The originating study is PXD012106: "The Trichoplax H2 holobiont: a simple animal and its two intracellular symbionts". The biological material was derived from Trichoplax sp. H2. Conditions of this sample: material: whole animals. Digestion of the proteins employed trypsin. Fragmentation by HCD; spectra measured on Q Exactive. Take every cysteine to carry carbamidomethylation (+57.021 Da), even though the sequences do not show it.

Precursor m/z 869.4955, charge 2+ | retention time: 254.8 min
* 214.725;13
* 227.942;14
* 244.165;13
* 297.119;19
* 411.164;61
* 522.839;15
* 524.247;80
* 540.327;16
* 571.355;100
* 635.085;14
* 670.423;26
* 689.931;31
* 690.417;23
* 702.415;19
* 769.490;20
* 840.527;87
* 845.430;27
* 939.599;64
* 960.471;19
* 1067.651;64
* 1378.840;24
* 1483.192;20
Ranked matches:
  GNTSPTLQVAVVPIVSR: good, 90%
Mods: none
Molecular formula: C76H132N22O24
Precursor mass error: -1.2 ppm
Bonds covered: 7 of 16
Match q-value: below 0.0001
From protein: Peptidase S1 domain-containing protein (TRIADDRAFT_26286, B3RZF9)
Observed mass: 1736.976 Da
Residues the ladder does not order: G1-S4, P5-L7, P13-R17
Matched peaks: y5+ at 571.355; y6+ at 670.423; y7+ at 769.490; y8+ at 840.527; y9+ at 939.599; y10+ at 1067.651; y13+ at 1378.840